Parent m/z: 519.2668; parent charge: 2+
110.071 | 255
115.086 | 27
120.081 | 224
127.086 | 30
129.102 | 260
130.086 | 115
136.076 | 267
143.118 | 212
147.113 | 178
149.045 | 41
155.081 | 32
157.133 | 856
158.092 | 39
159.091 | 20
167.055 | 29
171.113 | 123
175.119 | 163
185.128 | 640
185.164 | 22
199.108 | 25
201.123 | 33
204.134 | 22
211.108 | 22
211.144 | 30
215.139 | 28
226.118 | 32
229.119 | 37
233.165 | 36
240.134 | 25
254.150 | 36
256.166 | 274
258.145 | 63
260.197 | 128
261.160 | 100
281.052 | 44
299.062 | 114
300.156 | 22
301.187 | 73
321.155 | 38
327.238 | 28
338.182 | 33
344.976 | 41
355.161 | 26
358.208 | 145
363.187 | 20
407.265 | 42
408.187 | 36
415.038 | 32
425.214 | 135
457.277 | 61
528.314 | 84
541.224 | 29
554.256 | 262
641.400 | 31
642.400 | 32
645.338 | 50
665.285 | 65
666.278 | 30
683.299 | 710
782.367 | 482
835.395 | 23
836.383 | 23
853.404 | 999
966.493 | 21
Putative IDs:
1) ALAVEESYR 0.99
Theoretical neutral mass: 1036.5189 Da; Share of listed intensity explained: 68%; From protein: N-acetyltransferase (GQ588_06360, A0A857DG76); Residues: 70-78; Residues the ladder does not order: none
Fragment matches:
175.119 → y1
338.182 → y2
425.214 → y3
554.256 → y4
683.299 → y5
782.367 → y6
853.404 → y7
966.493 → y8
185.128 → b2
256.166 → b3
158.092 → y1-NH3
321.155 → y2-NH3
408.187 → y3-NH3
665.285 → y5-H2O
666.278 → y5-NH3
835.395 → y7-H2O
836.383 → y7-NH3
157.133 → a2
143.118 → int AV-CO
171.113 → int AV
201.123 → int VE-CO
211.108 → int VE-H2O
229.119 → int VE
300.156 → int AVE
136.076 → immonium Y

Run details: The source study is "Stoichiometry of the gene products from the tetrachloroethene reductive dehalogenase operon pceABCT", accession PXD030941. Derived from Dehalobacter restrictus. Protein cleavage by trypsin. Acquisition details: instrument Orbitrap Exploris 480, fragmentation HCD.